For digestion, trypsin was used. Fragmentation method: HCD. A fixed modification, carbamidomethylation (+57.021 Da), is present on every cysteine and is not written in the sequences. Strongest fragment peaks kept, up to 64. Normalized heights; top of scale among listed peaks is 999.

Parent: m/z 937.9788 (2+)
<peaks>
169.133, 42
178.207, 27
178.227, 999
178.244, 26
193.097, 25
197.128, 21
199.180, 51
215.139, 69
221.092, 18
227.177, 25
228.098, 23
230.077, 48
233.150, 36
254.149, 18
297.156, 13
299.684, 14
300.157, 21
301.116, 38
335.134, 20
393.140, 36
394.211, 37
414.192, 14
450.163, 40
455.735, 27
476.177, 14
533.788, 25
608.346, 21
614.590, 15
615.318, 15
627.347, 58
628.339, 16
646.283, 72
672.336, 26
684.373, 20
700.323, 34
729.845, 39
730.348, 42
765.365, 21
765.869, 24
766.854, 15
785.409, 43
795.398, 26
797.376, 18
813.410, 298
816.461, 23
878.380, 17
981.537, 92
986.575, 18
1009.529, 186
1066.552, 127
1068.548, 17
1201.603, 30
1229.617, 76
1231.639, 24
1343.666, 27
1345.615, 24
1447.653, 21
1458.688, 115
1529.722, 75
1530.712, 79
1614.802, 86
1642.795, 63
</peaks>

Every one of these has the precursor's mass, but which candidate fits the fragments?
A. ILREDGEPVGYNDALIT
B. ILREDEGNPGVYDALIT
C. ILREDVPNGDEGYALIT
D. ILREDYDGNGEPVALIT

Answer: A

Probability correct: 0.99
Assignments: 199.180 [a2] | 215.139 [y2-H2O] | 227.177 [b2] | 233.150 [y2] | 254.149 [int. PVG] | 300.157 [int. DAL] | 301.116 [int. NDA] | 335.134 [int. GYN] | 393.140 [int. YND] | 450.163 [int. GYND] | 455.735 [b8++] | 533.788 [b10++] | 615.318 [b11++] | 627.347 [b5] | 628.339 [y6-H2O] | 646.283 [int. PVGYND] | 672.336 [b12++] | 684.373 [b6] | 729.845 [b13++] | 730.348 [b13++ isotope] | 765.365 [b14++] | 765.869 [b14++ isotope] | 795.398 [b7-H2O] | 813.410 [b7] | 981.537 [a9] | 1009.529 [b9] | 1066.552 [b10] | 1229.617 [b11] | 1343.666 [b12] | 1345.615 [y13-H2O] | 1458.688 [b13] | 1529.722 [b14] | 1530.712 [b14 isotope] | 1642.795 [b15]